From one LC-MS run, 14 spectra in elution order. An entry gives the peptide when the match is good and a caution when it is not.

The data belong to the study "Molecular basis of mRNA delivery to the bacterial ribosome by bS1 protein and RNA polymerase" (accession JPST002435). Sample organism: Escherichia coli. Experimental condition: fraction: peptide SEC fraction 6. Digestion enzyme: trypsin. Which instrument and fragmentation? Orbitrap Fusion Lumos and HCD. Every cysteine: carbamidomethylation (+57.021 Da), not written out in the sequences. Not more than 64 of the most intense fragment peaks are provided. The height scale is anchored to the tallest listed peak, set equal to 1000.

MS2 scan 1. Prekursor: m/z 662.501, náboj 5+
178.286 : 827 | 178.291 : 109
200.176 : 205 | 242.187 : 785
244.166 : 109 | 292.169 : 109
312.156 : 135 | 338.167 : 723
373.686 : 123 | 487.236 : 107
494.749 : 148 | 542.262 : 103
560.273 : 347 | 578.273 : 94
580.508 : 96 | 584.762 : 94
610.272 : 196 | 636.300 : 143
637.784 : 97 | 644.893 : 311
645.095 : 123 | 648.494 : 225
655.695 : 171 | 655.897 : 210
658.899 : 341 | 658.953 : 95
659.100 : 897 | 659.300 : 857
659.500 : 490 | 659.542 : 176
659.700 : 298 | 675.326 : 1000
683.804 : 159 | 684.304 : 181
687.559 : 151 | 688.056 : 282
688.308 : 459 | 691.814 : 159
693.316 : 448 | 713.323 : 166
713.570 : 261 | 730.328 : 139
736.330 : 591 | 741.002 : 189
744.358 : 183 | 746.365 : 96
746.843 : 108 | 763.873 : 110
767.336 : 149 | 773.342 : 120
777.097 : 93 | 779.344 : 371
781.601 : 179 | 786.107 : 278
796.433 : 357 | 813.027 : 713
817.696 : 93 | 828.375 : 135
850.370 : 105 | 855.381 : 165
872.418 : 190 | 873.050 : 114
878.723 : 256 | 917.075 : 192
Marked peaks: 578.273 [y5] | 675.326 [y6] | 338.167 [y6^2] | 746.365 [y7] | 373.686 [y7^2] | 746.843 [y15^2] | 828.375 [y16^2] | 693.316 [y20^3] | 736.330 [y21^3] | 779.344 [y22^3] | 813.027 [y23^3] | 917.075 [y26^3] | 312.156 [b3] | 560.273 [b5] | 744.358 [b7] | 872.418 [b8] | 878.723 [b25^3] | 542.262 [b5-H2O] | 658.899 [p-H2O^5] | 659.100 [p-NH3^5] | 659.300 [p-NH3^5+i] | 659.500 [p-NH3^5+2i] | 659.700 [p-NH3^5+3i]
Possible identities: {"APE[Methyl]FTPSQTEEGDLHYGHGEAGTHAPGMSQR": 0.40, "another sequence or form": 0.60}

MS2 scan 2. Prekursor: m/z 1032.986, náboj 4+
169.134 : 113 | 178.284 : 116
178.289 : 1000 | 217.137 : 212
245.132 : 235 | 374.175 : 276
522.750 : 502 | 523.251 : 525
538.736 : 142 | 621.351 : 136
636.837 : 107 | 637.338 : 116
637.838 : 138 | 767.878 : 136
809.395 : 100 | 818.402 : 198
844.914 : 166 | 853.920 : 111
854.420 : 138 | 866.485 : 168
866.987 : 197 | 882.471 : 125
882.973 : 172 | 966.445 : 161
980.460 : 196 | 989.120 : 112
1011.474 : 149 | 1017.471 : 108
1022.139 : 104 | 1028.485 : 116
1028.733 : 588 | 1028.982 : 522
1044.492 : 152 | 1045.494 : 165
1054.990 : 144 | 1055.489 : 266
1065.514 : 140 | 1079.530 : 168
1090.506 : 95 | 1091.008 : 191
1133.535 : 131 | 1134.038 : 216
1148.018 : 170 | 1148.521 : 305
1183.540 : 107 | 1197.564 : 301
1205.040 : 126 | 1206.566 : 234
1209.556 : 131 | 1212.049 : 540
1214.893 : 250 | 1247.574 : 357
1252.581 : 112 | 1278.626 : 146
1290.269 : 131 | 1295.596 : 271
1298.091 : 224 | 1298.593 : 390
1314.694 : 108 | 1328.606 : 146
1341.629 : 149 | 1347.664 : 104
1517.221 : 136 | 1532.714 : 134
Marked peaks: no assignments
Possible identities: not identified

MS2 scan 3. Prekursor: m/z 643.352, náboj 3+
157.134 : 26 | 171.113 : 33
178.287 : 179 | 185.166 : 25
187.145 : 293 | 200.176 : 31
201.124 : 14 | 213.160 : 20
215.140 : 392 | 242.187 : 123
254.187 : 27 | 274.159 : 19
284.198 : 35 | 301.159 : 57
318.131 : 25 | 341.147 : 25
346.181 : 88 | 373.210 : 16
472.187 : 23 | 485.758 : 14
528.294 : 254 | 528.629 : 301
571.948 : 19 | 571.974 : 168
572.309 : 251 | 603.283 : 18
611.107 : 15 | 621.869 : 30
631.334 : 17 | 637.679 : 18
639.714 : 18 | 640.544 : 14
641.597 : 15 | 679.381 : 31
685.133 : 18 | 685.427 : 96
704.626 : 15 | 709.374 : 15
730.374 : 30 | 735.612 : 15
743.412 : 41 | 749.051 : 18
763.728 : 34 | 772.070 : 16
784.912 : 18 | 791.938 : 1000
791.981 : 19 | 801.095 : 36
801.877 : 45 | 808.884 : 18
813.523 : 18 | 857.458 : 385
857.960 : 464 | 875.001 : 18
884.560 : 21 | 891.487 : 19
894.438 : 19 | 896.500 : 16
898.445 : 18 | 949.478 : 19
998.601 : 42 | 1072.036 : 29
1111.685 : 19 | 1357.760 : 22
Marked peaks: 685.427 [y7] | 813.523 [y8] | 884.560 [y9] | 998.601 [y10] | 1111.685 [y11] | 621.869 [y12^2] | 1357.760 [y13] | 679.381 [y13^2] | 743.412 [y14^2] | 791.938 [y15^2] | 528.294 [y15^3] | 857.458 [y16^2] | 571.974 [y16^3] | 215.140 [b2] | 346.181 [b3] | 187.145 [a2] | 637.679 [p-NH3^3] | 171.113 [AV internal] | 201.124 [IS internal] | 341.147 [PQD internal] | 472.187 [MPQD internal] | 528.629 [y15^3+i] | 572.309 [y16^3+i] | 857.960 [y16^2+i]
Possible identities: {"TLMPQDMINAKPISAAVK": 0.99}

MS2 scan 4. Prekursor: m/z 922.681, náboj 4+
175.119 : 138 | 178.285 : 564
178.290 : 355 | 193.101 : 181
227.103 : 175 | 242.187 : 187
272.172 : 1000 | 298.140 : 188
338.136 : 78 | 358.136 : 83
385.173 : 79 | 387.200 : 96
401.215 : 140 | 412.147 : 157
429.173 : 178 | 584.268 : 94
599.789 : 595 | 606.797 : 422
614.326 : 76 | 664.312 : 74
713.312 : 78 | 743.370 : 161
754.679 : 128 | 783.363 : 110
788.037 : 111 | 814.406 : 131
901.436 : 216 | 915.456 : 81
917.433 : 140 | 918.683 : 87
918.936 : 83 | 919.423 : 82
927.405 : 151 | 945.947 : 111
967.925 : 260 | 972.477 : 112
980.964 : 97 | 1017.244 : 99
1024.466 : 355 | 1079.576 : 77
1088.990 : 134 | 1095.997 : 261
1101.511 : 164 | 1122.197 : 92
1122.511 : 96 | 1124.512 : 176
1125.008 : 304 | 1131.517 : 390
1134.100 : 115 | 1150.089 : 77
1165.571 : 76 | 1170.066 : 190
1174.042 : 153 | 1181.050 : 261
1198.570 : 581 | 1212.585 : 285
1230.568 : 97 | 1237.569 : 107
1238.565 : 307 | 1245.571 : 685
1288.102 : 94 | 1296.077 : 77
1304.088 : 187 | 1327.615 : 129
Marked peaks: 175.119 [y1] | 272.172 [y2] | 387.200 [y3] | 614.326 [y5] | 743.370 [y6] | 814.406 [y7] | 901.436 [y8] | 972.477 [y9] | 1101.511 [y10] | 1198.570 [y11] | 599.789 [y11^2] | 1327.615 [y12] | 664.312 [y12^2] | 385.173 [b4] | 584.268 [b6] | 1165.571 [b11] | 967.925 [b17^2] | 1024.466 [b18^2] | 1095.997 [b19^2] | 1131.517 [b20^2] | 1181.050 [b21^2] | 1245.571 [b22^2] | 1122.511 [b20-H2O^2] | 227.103 [PE internal] | 298.140 [APE internal]
Possible identities: {"TPEGQAPEEIIMDQHEEIE[Methyl]AVEPEASAEQVDPR": 0.70, "another sequence or form": 0.30}

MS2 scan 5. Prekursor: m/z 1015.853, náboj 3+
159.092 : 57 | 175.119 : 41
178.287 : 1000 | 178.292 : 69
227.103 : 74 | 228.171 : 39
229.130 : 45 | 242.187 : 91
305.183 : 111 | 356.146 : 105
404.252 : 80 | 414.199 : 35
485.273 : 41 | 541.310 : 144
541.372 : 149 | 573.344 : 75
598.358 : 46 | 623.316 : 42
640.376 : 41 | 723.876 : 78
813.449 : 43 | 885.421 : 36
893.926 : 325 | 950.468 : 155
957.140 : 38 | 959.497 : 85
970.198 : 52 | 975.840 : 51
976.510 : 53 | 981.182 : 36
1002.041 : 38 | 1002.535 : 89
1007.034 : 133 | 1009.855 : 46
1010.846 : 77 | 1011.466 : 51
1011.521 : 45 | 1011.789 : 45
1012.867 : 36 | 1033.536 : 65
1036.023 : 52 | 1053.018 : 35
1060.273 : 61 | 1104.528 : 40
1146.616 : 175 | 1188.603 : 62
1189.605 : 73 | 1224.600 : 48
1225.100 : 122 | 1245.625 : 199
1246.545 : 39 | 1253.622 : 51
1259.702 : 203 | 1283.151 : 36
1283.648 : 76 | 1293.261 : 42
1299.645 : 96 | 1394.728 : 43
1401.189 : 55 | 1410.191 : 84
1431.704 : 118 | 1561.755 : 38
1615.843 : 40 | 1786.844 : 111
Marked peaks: 305.183 [y3] | 404.252 [y4] | 541.310 [y5] | 640.376 [y6] | 1002.535 [y9] | 1188.603 [y11] | 1245.625 [y12] | 623.316 [y12^2] | 1431.704 [y13] | 1786.844 [y16] | 893.926 [y16^2] | 950.468 [y17^2] | 1224.600 [y22^2] | 228.171 [b2] | 485.273 [b4] | 598.358 [b5] | 813.449 [b7] | 976.510 [b8] | 1033.536 [b9] | 1146.616 [b10] | 1259.702 [b11] | 1401.189 [y25-NH3^2] | 1009.855 [p-H2O^3] | 227.103 [PE internal] | 356.146 [PEE internal] | 159.092 [immonium W] | 1189.605 [y11+i] | 1225.100 [y22^2+i]
Possible identities: {"VKNE[Methyl]LSQYGILPEEWGGESQFVHVSAK": 0.70, "VK[Methyl]NELSQYGILPEEWGGESQFVHVSAK": 0.20}

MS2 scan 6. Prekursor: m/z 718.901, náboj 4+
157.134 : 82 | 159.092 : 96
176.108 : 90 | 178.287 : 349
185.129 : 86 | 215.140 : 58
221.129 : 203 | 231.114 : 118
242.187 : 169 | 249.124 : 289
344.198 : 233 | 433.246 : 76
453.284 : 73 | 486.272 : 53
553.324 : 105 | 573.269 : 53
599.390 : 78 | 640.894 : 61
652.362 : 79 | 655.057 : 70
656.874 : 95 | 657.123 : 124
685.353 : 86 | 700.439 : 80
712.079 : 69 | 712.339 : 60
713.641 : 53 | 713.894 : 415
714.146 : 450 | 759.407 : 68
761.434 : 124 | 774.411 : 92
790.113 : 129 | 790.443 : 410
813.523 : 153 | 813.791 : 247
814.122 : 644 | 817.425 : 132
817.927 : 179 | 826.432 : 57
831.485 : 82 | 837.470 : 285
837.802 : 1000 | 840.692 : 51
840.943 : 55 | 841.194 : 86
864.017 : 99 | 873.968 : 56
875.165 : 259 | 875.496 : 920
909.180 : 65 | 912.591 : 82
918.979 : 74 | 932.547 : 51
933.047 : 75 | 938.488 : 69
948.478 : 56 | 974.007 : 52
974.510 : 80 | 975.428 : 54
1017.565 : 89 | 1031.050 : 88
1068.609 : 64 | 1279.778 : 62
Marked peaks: 599.390 [y5] | 700.439 [y6] | 813.523 [y7] | 912.591 [y8] | 1279.778 [y12] | 864.017 [y16^2] | 932.547 [y17^2] | 655.057 [y18^3] | 761.434 [y21^3] | 790.443 [y22^3] | 814.122 [y23^3] | 837.802 [y24^3] | 875.496 [y25^3] | 656.874 [y25^4] | 909.180 [y26^3] | 249.124 [b2] | 433.246 [b4] | 231.114 [b2-H2O] | 344.198 [b3-H2O] | 486.272 [b5-H2O] | 221.129 [a2] | 157.134 [IA-CO internal] | 185.129 [IA internal] | 215.140 [TI internal] | 657.123 [y25^4+i] | 933.047 [y17^2+i]
Possible identities: {"FTIAASFGN[Deamidated]VHGVYKPGNVVLTPTILR": 0.80, "FTIAASFGNVHGVYKPGNVVLTPTILR isolated at M+1": 0.10}

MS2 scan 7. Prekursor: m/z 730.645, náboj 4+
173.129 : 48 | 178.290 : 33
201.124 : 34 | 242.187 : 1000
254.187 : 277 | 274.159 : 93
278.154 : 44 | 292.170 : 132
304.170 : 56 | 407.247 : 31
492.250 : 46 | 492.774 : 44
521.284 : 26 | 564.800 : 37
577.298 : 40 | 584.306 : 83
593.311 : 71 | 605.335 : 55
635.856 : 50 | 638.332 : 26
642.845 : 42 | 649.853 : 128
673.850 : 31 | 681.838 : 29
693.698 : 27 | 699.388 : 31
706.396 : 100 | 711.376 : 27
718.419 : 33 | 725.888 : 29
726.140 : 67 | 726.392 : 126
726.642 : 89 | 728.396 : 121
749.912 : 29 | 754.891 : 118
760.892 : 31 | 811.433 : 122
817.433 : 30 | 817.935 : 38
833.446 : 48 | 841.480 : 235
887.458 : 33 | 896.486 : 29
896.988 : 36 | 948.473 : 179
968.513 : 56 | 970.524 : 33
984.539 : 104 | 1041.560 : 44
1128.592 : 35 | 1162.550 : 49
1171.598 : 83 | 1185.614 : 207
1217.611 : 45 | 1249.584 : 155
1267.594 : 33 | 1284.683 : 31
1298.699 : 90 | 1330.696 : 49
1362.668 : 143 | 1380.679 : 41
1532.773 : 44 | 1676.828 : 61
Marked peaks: no assignments
Possible identities: none found

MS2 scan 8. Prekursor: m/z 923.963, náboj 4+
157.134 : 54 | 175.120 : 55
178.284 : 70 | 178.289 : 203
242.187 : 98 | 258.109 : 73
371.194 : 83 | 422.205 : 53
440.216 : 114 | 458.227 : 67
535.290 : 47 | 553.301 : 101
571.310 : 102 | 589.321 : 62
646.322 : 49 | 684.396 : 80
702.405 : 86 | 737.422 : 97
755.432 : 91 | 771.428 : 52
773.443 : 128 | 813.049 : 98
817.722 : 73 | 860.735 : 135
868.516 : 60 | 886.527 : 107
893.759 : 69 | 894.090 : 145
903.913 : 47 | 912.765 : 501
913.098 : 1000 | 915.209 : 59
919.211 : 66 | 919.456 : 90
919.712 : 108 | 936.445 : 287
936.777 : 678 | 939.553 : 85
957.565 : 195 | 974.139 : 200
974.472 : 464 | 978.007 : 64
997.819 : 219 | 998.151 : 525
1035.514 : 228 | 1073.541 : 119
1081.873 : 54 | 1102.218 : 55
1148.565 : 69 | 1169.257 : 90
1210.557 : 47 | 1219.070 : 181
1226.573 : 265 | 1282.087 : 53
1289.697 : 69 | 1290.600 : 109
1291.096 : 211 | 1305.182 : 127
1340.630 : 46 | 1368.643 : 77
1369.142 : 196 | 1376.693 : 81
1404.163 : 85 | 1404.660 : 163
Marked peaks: 175.120 [y1] | 771.428 [y6] | 1219.070 [y20^2] | 813.049 [y20^3] | 1290.600 [y21^2] | 860.735 [y21^3] | 893.759 [y22^3] | 1368.643 [y23^2] | 912.765 [y23^3] | 1404.163 [y24^2] | 936.445 [y24^3] | 974.139 [y25^3] | 997.819 [y26^3] | 1035.514 [y27^3] | 1102.218 [y29^3] | 589.321 [b6] | 702.405 [b7] | 773.443 [b8] | 886.527 [b9] | 957.565 [b10] | 1210.557 [y20-NH3^2] | 1282.087 [y21-NH3^2] | 258.109 [b3-H2O] | 371.194 [b4-H2O] | 458.227 [b5-H2O] | 571.310 [b6-H2O] | 684.396 [b7-H2O] | 755.432 [b8-H2O] | 868.516 [b9-H2O] | 939.553 [b10-H2O] | 919.456 [p-H2O^4] | 919.712 [p-NH3^4] | 646.322 [PYQEK internal] | 894.090 [y22^3+i] | 913.098 [y23^3+i] | 936.777 [y24^3+i] | 974.472 [y25^3+i] | 998.151 [y26^3+i] | 1291.096 [y21^2+i] | 1369.142 [y23^2+i] | 1404.660 [y24^2+i]
Possible identities: {"TSSLSILAIAGVE[Methyl]PYQEKPGEEYMNEAQLAHFR": 0.35, "another sequence or form": 0.65}

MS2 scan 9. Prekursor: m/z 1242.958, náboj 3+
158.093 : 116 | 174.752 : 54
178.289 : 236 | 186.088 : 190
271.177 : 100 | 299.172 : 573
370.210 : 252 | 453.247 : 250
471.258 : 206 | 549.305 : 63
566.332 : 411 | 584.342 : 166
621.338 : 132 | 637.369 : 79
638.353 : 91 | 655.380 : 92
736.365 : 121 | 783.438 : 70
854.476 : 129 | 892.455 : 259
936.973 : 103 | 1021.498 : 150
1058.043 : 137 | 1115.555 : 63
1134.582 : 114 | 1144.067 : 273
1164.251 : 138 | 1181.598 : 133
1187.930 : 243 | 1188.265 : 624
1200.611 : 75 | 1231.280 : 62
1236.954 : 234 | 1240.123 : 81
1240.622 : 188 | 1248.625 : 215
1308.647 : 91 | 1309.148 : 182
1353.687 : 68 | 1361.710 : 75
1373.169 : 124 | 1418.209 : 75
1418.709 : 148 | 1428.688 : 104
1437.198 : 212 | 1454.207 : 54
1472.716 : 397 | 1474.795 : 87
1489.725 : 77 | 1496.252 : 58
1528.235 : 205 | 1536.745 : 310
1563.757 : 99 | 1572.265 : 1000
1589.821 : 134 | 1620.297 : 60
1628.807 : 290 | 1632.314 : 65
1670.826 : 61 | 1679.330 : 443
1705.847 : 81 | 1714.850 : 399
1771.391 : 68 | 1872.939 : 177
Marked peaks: 621.338 [y5] | 736.365 [y6] | 892.455 [y8] | 1021.498 [y9] | 1134.582 [y10] | 1248.625 [y11] | 1361.710 [y12] | 1474.795 [y13] | 1589.821 [y14] | 1872.939 [y17] | 936.973 [y17^2] | 1058.043 [y19^2] | 1115.555 [y20^2] | 1144.067 [y21^2] | 1200.611 [y22^2] | 1308.647 [y24^2] | 1373.169 [y25^2] | 1437.198 [y26^2] | 1472.716 [y27^2] | 1536.745 [y28^2] | 1572.265 [y29^2] | 1628.807 [y30^2] | 1679.330 [y31^2] | 1714.850 [y32^2] | 1771.391 [y33^2] | 186.088 [b2] | 299.172 [b3] | 370.210 [b4] | 471.258 [b5] | 584.342 [b6] | 655.380 [b7] | 783.438 [b8] | 854.476 [b9] | 1240.622 [b12] | 1240.123 [b24^2] | 1353.687 [b26^2] | 1418.209 [b27^2] | 1496.252 [b29^2] | 1428.688 [y26-NH3^2] | 1528.235 [y28-NH3^2] | 1563.757 [y29-NH3^2] | 1620.297 [y30-NH3^2] | 1670.826 [y31-NH3^2] | 1705.847 [y32-H2O^2] | 453.247 [b5-H2O] | 566.332 [b6-H2O] | 637.369 [b7-H2O] | 638.353 [b7-NH3] | 158.093 [a2] | 271.177 [a3] | 1236.954 [p-H2O^3] | 1309.148 [y24^2+i] | 1418.709 [b27^2+i]
Possible identities: {"NALATIAQAQEESLGDNKPADDLLNLEGVDRDLAF": 0.99}

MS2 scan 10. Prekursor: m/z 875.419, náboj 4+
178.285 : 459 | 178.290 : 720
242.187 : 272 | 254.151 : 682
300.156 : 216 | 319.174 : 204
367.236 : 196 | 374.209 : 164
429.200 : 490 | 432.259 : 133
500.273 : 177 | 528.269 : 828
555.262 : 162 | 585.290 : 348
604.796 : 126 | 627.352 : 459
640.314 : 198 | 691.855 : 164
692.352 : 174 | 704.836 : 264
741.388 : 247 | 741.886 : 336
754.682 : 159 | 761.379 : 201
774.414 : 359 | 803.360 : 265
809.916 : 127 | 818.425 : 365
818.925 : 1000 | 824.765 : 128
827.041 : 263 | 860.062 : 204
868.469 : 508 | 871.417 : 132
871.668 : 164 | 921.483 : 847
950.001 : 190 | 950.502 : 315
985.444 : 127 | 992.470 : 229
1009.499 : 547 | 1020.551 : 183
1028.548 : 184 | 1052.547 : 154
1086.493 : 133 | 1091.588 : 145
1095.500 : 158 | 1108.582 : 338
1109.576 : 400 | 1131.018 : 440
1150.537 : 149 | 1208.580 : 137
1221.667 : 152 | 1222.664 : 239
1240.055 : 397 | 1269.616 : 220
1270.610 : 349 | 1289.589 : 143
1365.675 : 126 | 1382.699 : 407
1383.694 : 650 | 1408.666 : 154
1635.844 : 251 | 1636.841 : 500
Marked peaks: 319.174 [y3] | 432.259 [y4] | 774.414 [y7] | 921.483 [y8] | 1020.551 [y9] | 1091.588 [y10] | 1095.500 [b21^2] | 1131.018 [b22^2] | 803.360 [b23^3] | 1240.055 [b24^2] | 827.041 [b24^3] | 1289.589 [b25^2] | 860.062 [b25^3] | 985.444 [b28^3] | 1086.493 [b21-H2O^2] | 300.156 [LAD internal]
Possible identities: {"SLEANNGHDGTW[Dioxidation]IAHPGLADTAM[Oxidation]AVFNDILGSR": 0.30, "another sequence or form": 0.70}

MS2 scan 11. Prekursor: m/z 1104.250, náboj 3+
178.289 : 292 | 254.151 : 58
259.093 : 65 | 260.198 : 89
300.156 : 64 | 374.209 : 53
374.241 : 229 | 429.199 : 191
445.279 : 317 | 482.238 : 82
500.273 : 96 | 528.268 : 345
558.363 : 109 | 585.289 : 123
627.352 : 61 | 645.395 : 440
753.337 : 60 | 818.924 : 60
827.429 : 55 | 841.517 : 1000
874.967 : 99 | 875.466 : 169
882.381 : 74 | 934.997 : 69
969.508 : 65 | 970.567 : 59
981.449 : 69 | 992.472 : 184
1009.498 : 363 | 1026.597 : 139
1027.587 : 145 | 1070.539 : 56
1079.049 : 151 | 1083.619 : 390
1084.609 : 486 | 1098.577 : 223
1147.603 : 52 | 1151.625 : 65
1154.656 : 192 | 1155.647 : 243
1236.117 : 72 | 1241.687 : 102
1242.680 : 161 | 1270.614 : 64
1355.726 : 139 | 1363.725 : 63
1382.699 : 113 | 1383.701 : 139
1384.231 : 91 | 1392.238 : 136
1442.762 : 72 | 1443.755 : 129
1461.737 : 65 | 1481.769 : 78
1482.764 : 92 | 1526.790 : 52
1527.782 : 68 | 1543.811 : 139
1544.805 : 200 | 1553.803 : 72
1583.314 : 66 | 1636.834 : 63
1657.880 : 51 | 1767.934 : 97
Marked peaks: 260.198 [y2] | 374.241 [y3] | 445.279 [y4] | 558.363 [y5] | 645.395 [y6] | 841.517 [y8] | 1026.597 [y10] | 1083.619 [y11] | 1154.656 [y12] | 1241.687 [y13] | 1443.755 [y15] | 1544.805 [y16] | 1657.880 [y17] | 1151.625 [y23^2] | 1363.725 [y27^2] | 1392.238 [y28^2] | 300.156 [b3] | 429.199 [b4] | 528.268 [b5] | 585.289 [b6] | 1009.498 [b10] | 1382.699 [b13] | 1481.769 [b14] | 1526.790 [y16-H2O] | 1527.782 [y16-NH3] | 992.472 [b10-NH3] | 1636.834 [b16-NH3] | 500.273 [a5] | 1098.577 [p-NH3^3] | 254.151 [VGP internal] | 259.093 [EE internal] | 374.209 [PYI internal] | 1383.701 [b13+i] | 1482.764 [b14+i]
Possible identities: {"GIEEVGPNNVPYIVATITSN[Deamidated]SAGGQPVSLANLK": 0.45, "GIEEVGPNNVPYIVATITSNSAGGQ[Deamidated]PVSLANLK": 0.20, "another sequence or form": 0.35}

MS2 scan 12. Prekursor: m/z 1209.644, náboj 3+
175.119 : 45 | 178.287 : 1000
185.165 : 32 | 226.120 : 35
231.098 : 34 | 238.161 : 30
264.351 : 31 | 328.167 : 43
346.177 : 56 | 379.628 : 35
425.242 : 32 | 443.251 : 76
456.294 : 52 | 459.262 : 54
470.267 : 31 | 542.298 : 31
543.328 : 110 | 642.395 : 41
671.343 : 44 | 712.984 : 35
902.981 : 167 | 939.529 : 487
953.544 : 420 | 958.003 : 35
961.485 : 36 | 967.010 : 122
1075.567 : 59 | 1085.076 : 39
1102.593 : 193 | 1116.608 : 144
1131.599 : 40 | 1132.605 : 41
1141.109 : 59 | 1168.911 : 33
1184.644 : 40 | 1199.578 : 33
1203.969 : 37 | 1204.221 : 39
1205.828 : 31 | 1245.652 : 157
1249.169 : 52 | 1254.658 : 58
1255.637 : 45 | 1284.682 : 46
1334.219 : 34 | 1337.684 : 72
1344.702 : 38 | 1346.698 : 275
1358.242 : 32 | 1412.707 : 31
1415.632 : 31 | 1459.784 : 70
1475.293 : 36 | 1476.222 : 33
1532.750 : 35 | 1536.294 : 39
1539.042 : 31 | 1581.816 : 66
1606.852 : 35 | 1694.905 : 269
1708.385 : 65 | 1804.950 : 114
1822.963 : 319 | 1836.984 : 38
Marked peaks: no assignments
Possible identities: no confident match

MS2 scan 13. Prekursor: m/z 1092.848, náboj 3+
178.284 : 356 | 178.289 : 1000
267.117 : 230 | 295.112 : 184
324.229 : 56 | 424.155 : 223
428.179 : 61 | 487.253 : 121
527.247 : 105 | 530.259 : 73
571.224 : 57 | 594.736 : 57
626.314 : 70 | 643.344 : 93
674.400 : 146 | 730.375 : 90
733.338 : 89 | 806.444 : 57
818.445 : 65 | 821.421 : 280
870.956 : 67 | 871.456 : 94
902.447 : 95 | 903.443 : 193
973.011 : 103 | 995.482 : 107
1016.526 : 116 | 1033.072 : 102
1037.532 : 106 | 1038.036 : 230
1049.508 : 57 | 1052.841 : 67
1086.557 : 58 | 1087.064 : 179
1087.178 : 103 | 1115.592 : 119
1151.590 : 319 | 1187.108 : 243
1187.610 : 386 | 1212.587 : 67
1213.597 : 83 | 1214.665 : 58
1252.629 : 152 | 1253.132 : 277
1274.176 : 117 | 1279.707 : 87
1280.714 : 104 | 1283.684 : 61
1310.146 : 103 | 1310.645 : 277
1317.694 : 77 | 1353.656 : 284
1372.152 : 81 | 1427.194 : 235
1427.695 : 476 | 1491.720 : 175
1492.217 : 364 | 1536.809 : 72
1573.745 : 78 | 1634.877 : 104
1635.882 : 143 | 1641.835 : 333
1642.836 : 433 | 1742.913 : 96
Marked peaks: 674.400 [y6] | 973.011 [y17^2] | 1037.532 [y18^2] | 1087.064 [y19^2] | 1151.590 [y20^2] | 1187.108 [y21^2] | 1252.629 [y22^2] | 1310.146 [y23^2] | 1353.656 [y24^2] | 1427.194 [y25^2] | 1491.720 [y26^2] | 295.112 [b2] | 424.155 [b3] | 571.224 [b4] | 267.117 [a2] | 1087.178 [p-NH3^3] | 1038.036 [y18^2+i] | 1187.610 [y21^2+i] | 1253.132 [y22^2+i] | 1310.645 [y23^2+i] | 1427.695 [y25^2+i] | 1492.217 [y26^2+i]
Possible identities: {"MYEFSDMAEVESTLEQLANRE[Methyl]DGPFVVR": 0.10, "MYEFSDMAEVESTLE[Methyl]QLANREDGPFVVR": 0.10, "MYEFSDMAEVESTLEQLANR[Methyl]EDGPFVVR": 0.05, "MYEFSDMAEVESTLEQLANRED[Methyl]GPFVVR": 0.05, "another sequence or form": 0.70}

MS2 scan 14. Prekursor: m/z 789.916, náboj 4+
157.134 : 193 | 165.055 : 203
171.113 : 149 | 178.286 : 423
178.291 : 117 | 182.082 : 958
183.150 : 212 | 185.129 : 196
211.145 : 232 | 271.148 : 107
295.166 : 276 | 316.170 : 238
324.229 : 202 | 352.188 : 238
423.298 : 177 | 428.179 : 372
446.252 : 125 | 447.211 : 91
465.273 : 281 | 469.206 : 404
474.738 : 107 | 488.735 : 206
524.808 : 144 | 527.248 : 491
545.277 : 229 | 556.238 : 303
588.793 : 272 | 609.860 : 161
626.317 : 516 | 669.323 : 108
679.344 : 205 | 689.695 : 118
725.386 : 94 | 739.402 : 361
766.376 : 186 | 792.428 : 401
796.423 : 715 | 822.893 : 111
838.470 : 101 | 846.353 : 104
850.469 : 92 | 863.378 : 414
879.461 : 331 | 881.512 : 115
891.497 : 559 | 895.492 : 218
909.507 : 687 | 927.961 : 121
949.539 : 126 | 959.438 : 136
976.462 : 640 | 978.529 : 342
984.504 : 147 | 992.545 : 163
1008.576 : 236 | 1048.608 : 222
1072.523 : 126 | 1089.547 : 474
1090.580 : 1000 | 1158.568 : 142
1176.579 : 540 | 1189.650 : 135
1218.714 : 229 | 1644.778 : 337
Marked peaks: 182.082 [y1] | 295.166 [y2] | 352.188 [y3] | 465.273 [y4] | 1090.580 [y10] | 1189.650 [y11] | 185.129 [b2] | 316.170 [b3] | 447.211 [b4] | 863.378 [b8] | 976.462 [b9] | 1089.547 [b10] | 1176.579 [b11] | 1644.778 [b16] | 846.353 [b8-NH3] | 959.438 [b9-NH3] | 1072.523 [b10-NH3] | 1158.568 [b11-H2O] | 157.134 [a2] | 324.229 [PII internal] | 423.298 [PIIV internal] | 428.179 [PSQD internal] | 469.206 [PANGE internal] | 527.248 [PSQDV internal] | 626.317 [PSQDVV internal]
Possible identities: {"ALMMSTNNILSPANGEPIIVPSQDVVLGLY": 0.90}